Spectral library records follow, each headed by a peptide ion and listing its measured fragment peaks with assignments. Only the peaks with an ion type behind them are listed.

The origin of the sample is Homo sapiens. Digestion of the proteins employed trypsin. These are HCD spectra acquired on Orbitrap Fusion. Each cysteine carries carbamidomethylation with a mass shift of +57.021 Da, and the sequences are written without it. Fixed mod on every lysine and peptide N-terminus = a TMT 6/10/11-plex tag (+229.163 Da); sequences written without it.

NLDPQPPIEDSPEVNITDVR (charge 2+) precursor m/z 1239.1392
175.119 6 y1
226.118 2 int. PQ
230.170 11 whole tag
274.187 32 y2
308.197 1 int. PPI
316.217 3 a1
344.213 14 b1
389.214 2 y3
429.302 5 a2
437.241 2 int. PPIE
455.216 1 int. PIED
457.297 12 b2
490.264 1 y4
552.269 2 int. PPIED
555.298 3 b3-NH3
572.324 100 b3
639.297 1 int. PPIEDS
669.380 4 b4
700.360 1 y6-NH3
717.391 3 y6
769.441 11 a5
780.412 1 b5-NH3
797.436 33 b5
816.457 5 y7
840.925 11 y15²⁺
894.489 2 b6
1042.554 6 y9
1104.627 2 b8
1111.577 1 y10-H2O
1112.563 2 y10-NH3
1129.584 28 y10
1226.601 1 y11-H2O
1230.132 2 precursor-H2O²⁺
1230.629 6 precursor-NH3²⁺
1244.609 5 y11
1348.692 5 b10
1373.649 3 y12
1435.723 2 b11
1486.727 1 y13
1487.739 1 y13 M+1
1583.790 6 y14
1662.842 3 y15-H2O
1680.843 25 y15
1887.952 2 y17-H2O
1888.927 2 y17-NH3
1905.953 32 y17
ID confidence: near certain, 99%

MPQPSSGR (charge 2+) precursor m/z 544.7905
112.087 3 imm(R-NH3)
158.092 6 y1-NH3
175.119 11 y1
198.124 1 int. PQ-CO
215.114 5 y2-NH3
226.119 7 int. PQ
230.170 53 whole tag
232.140 2 y2
302.146 4 y3-NH3
333.216 27 a1
361.211 55 b1
364.688 2 y7²⁺
389.178 1 y4-NH3
458.263 1 b2
486.231 9 y5-NH3
503.257 19 y5
535.785 9 precursor-H2O²⁺
558.326 5 a3
586.322 31 b3
614.292 1 y6-NH3
631.319 3 y6
710.357 4 y7-H2O
711.343 6 y7-NH3
728.369 100 y7
770.408 6 b5
839.428 1 b6-H2O
857.440 4 b6
886.464 1 a7
914.455 5 b7
ID confidence: near certain, 99%

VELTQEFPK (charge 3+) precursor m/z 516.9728
101.071 1 imm(Q)
102.055 4 imm(E)
120.081 40 imm(F)
212.103 2 int. TQ-H2O
230.114 3 int. TQ
230.170 10 whole tag
237.168 21 y2²⁺
240.098 1 int. QE-H2O
258.108 5 int. QE
310.702 2 y3²⁺
329.238 4 b1
376.276 23 y1
458.281 17 b2
473.328 100 y2
511.295 3 precursor-NH3³⁺
543.370 2 a3
571.365 23 b3
620.397 9 y3
644.419 2 a4
654.403 14 b4-H2O
672.414 19 b4
731.430 2 y4-H2O
749.440 4 y4
772.478 3 a5
782.463 4 b5-H2O
800.472 21 b5
901.522 6 a6
912.490 2 b6-NH3
929.515 38 b6
1048.593 1 a7
1076.578 2 b7
ID confidence: near certain, 99%